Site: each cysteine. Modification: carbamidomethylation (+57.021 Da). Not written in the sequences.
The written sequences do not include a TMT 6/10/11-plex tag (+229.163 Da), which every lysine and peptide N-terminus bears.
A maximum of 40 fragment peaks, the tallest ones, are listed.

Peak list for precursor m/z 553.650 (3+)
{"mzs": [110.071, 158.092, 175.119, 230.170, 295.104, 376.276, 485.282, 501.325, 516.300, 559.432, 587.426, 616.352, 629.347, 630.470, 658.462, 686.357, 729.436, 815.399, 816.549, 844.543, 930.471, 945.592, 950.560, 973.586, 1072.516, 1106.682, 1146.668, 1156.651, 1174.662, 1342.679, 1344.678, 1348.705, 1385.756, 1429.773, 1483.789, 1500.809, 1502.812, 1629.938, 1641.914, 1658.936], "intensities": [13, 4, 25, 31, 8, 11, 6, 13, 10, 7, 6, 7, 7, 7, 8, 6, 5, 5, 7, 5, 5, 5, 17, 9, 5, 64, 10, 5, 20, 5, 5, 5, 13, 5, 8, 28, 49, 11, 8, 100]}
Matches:
  KAWENSPNVR, probability 0.99
Elemental formula: C68[13C]8H121N19[15N]2O20; Share of listed intensity explained: 50%; Bonds covered: 7 of 9; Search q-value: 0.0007; Taxon: Homo sapiens; Order not fixed by the main ion series: N5-S6, P7-N8
Peak assignments:
| m/z | ion |
|---|---|
| 158.092 | y1-NH3 |
| 175.119 | y1 |
| 230.170 | whole tag |
| 485.282 | y4 |
| 559.432 | a1 |
| 587.426 | b1 |
| 630.470 | a2 |
| 658.462 | b2 |
| 686.357 | y6 |
| 815.399 | y7 |
| 816.549 | a3 |
| 844.543 | b3 |
| 945.592 | a4 |
| 973.586 | b4 |
| 1072.516 | y9 |
| 1146.668 | a6 |
| 1156.651 | b6-H2O |
| 1174.662 | b6 |
| 1385.756 | b8 |
| 1658.936 | prec |

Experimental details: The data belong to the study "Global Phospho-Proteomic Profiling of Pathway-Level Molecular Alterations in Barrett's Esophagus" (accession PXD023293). Taxon: Homo sapiens. Recorded for this sample: material: esophageal biopsy; multiplexed: Barrett's esophagus, paired adjacent normal and non-Barrett's control biopsies. Digestion enzyme: trypsin. The instrument used was Q Exactive HF-X. The peak lists were processed by MaxQuant, which moves fragments of known charge to their 1+ m/z.